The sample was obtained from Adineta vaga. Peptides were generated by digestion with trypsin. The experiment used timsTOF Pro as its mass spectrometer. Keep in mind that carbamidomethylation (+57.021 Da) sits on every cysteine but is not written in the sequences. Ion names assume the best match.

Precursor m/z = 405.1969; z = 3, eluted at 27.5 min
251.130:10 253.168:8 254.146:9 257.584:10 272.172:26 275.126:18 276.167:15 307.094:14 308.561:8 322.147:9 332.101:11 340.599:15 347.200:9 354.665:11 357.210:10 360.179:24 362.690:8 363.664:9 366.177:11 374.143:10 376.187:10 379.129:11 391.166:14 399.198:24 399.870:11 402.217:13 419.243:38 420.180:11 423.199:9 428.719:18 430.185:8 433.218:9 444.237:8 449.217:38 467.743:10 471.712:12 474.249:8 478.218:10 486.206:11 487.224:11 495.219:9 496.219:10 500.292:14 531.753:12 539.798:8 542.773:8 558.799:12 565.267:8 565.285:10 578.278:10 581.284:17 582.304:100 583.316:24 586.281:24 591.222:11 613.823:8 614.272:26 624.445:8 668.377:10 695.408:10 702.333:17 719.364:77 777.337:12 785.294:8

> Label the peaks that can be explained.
[(582.304, "y(4)"), (719.364, "y(5)"), (419.243, "y(3)"), (614.272, "b(5)-H2O"), (272.172, "y(2)"), (399.198, "precursor-H2O+++"), (360.179, "y(5)++"), (428.719, "y(6)++"), (275.126, "HH internal"), (702.333, "y(5)-NH3"), (402.217, "y(3)-NH3"), (471.712, "b(7)++"), (777.337, "b(6)-H2O"), (366.177, "DLH internal"), (565.285, "y(4)-NH3"), (495.219, "b(4)"), (542.773, "y(8)++")]

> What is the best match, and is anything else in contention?
EDLHHYFPR (confidence 99%)